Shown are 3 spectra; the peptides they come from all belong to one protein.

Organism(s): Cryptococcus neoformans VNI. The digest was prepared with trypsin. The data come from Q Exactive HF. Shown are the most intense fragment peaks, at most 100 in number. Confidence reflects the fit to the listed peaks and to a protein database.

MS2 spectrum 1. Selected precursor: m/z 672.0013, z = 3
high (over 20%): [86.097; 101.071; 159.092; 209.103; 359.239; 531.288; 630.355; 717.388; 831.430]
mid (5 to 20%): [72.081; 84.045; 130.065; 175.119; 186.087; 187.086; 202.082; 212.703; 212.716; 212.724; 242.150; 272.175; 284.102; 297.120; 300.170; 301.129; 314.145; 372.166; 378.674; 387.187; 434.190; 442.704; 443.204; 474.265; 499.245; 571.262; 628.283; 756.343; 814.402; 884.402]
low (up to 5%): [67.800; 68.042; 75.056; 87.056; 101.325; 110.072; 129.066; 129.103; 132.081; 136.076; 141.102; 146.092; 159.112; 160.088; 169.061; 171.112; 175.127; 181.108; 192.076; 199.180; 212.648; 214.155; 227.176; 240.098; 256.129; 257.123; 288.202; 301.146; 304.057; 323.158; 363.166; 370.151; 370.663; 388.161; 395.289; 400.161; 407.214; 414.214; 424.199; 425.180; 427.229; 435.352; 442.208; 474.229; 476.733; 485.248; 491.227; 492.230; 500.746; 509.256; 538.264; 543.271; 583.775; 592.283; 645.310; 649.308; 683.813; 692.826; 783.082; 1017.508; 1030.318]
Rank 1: AHYAQGQQLWNSVGDALR (confidence 99%)
Annotation: {"159.09": "imm W", "531.29": "y5", "86.10": "imm L/I", "717.39": "y7", "101.07": "imm Q", "831.43": "y8", "209.10": "b2", "630.36": "y6", "359.24": "y3", "571.26": "b5", "443.20": "b4", "372.17": "b3", "442.70": "b8^2", "175.12": "y1", "84.05": "imm Q-NH3", "499.25": "b9^2", "186.09": "internal QG", "72.08": "imm V", "301.13": "internal HY", "378.67": "b7^2", "474.27": "y4", "756.34": "b7", "314.15": "internal QGQ", "884.40": "b8", "202.08": "internal NS", "628.28": "b6", "300.17": "internal LW", "434.19": "b8-NH3^2", "814.40": "y8-NH3", "242.15": "internal QL", "272.18": "internal LW-CO", "370.15": "internal WNS-H2O", "500.75": "y9-NH3^2", "592.28": "b10^2", "388.16": "internal WNS", "214.16": "internal QL-CO", "136.08": "imm Y", "288.20": "y2", "427.23": "internal GQQL", "257.12": "internal QQ", "87.06": "imm N", "110.07": "imm H", "181.11": "a2", "1017.51": "y9", "683.81": "b12-H2O^2", "692.83": "b12^2", "363.17": "internal YAQ", "649.31": "b11^2", "407.21": "y8-H2O^2", "509.26": "y9^2", "583.78": "b10-NH3^2", "414.21": "internal LWN"}

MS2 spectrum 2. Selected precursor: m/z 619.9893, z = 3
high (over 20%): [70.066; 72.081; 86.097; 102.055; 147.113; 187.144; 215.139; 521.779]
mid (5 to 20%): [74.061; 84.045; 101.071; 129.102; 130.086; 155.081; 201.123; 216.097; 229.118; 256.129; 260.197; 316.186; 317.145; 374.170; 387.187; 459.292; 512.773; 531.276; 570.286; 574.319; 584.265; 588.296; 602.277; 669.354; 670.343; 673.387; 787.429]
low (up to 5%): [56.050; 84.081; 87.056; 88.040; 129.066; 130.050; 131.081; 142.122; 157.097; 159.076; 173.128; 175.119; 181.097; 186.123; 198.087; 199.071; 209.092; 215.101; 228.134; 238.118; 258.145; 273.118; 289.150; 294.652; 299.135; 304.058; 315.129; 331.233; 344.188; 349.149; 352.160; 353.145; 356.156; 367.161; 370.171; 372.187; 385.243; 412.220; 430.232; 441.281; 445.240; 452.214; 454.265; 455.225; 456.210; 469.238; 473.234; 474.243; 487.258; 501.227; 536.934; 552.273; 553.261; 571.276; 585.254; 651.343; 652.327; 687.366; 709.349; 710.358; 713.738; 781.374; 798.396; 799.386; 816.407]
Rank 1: TITNTGVEPGTNVDQAIK (confidence 99%)
Annotation: {"187.14": "a2", "521.78": "y10^2", "72.08": "imm V", "215.14": "b2", "102.06": "imm E", "70.07": "imm P", "147.11": "y1", "86.10": "imm L/I", "574.32": "y5", "512.77": "y10-H2O^2", "216.10": "internal TN", "74.06": "y1^2", "584.27": "internal PGTNVD", "673.39": "y6", "570.29": "b6-H2O", "787.43": "y7", "130.09": "y1-NH3", "129.10": "y1-H2O", "155.08": "internal PG", "256.13": "internal PGT", "588.30": "b6", "84.05": "imm E-H2O", "201.12": "internal VE-CO", "459.29": "y4", "669.35": "b7-H2O", "670.34": "b7-NH3", "317.15": "internal TNT", "229.12": "internal VE", "101.07": "imm Q", "531.28": "b5", "260.20": "y2", "387.19": "internal TGVE", "316.19": "b3", "370.17": "internal PGTN", "331.23": "y3", "687.37": "b7", "571.28": "b6-NH3", "430.23": "b4", "258.15": "internal TGV", "157.10": "internal GV", "799.39": "b8-NH3", "131.08": "internal TG-CO", "372.19": "internal NTGV", "87.06": "imm N", "238.12": "internal PGT-H2O", "84.08": "imm K-NH3", "273.12": "internal NTG", "412.22": "b4-H2O", "798.40": "b8-H2O", "88.04": "imm D", "816.41": "b8", "315.13": "internal DQA", "469.24": "internal PGTNV", "215.10": "internal VD", "299.14": "internal TNT-H2O", "159.08": "internal TG", "441.28": "y4-H2O", "198.09": "internal TN-H2O"}

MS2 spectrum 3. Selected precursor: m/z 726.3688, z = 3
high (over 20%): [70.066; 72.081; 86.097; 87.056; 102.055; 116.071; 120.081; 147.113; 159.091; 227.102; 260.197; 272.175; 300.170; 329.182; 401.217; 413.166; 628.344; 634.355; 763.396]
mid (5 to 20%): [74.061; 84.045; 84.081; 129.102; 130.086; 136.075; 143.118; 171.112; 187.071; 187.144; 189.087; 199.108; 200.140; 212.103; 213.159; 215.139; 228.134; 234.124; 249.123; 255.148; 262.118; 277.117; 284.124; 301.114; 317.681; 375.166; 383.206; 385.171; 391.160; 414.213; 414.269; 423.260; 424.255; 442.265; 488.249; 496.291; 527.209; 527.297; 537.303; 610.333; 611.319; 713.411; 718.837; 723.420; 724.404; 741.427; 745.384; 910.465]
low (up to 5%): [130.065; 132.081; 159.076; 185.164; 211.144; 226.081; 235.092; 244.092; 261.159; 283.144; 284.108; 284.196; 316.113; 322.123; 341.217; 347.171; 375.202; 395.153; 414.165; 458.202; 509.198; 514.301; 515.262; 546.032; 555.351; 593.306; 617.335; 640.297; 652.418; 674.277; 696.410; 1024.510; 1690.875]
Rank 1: WITINLPEGENFEPNYLK (confidence 99%)
Annotation: {"86.10": "imm L/I", "70.07": "imm P", "272.18": "a2", "634.36": "y5", "120.08": "imm F", "147.11": "y1", "102.06": "imm E", "227.10": "internal PE", "329.18": "internal TIN", "300.17": "b2", "87.06": "imm N", "628.34": "b5", "763.40": "y6", "413.17": "internal PEGE", "260.20": "y2", "159.09": "imm W", "401.22": "b3", "610.33": "b5-H2O", "527.21": "internal PEGEN", "718.84": "y12^2", "187.07": "internal EG", "442.27": "internal ITIN", "741.43": "b6", "136.08": "imm Y", "228.13": "internal IN", "723.42": "b6-H2O", "277.12": "internal FE", "129.10": "y1-H2O", "130.09": "y1-NH3", "199.11": "internal PE-CO", "611.32": "b5-NH3", "383.21": "b3-H2O", "234.12": "internal NF-CO", "724.40": "b6-NH3", "215.14": "internal IT", "200.14": "internal IN-CO", "496.29": "b4-H2O", "745.38": "y6-H2O", "84.05": "imm E-H2O", "284.12": "internal PEG", "212.10": "internal PN", "375.17": "internal PNY", "262.12": "internal NF", "187.14": "internal IT-CO", "317.68": "y5^2", "391.16": "internal ENF", "423.26": "y3", "488.25": "internal PNYL", "249.12": "internal FE-CO", "84.08": "imm K-NH3", "537.30": "y4", "301.11": "internal GEN", "74.06": "y1^2", "910.47": "y7", "341.22": "internal INL", "674.28": "internal PEGENF", "226.08": "internal EN-H2O", "514.30": "b4", "1024.51": "y8", "244.09": "internal EN", "316.11": "internal EGE", "159.08": "internal EG-CO", "211.14": "internal LP"}

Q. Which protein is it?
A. GST N-terminal domain-containing protein (CNAG_00139, J9VG04).

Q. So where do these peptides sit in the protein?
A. WITINLPEGENFEPNYLK (37-54), AHYAQGQQLWNSVGDALR (182-199), TITNTGVEPGTNVDQAIK (234-251).

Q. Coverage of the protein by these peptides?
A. 19% of the sequence (54 out of 285 residues).